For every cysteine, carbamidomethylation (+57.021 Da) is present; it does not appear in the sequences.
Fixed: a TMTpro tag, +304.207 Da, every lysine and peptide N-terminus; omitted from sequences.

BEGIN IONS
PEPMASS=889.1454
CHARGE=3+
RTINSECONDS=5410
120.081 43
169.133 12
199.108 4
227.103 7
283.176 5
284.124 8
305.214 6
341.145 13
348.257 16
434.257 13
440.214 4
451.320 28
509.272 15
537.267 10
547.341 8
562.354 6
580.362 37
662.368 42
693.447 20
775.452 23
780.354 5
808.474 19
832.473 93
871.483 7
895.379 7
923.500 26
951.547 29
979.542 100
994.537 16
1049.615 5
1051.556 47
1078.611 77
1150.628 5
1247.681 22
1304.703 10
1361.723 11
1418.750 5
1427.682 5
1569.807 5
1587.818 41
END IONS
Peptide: EIDLGFVPEGGPVGADDIEK
ID confidence: 99%
Runners-up: n/a
PTMs: only the fixed ones; Molecular formula: C107[13C]14H191N23[15N]4O39; Monoisotopic mass: 2664.4144 Da; Explained intensity: 91%; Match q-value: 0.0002; From protein: MIA SH3 domain ER export factor 3 (Mia3, A0ABK0LMS4); Residues whose order the peaks leave open: P8-E9
Labelled peaks: immonium F = 120.081; internal PE-28 = 199.108; internal PE = 227.103; internal PEG = 284.124; whole tag = 305.214; internal PEGG = 341.145; b1 = 434.257; internal PVGAD = 440.214; y1 = 451.320; internal PEGGPV = 537.267; b2 = 547.341; y2-18 = 562.354; y2 = 580.362; b3 = 662.368; y3 = 693.447; b4 = 775.452; y4 = 808.474; b5 = 832.473; y5 = 923.500; a6 = 951.547; b6 = 979.542; y6 = 994.537; y7 = 1051.556; b7 = 1078.611; y8 = 1150.628; y9 = 1247.681; b9 = 1304.703; b10 = 1361.723; b11 = 1418.750; y13-18 = 1569.807; y13 = 1587.818

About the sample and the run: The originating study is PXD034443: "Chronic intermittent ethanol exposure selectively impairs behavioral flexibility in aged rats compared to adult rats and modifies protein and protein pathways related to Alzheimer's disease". The sample comes from Rattus norvegicus. Sample conditions: material: hippocampus; time: aged (70 weeks old at start); tmt mix: ethanol gavage and water gavage rats; fraction: 17. Protein cleavage by trypsin. Source instrument: Q Exactive HF.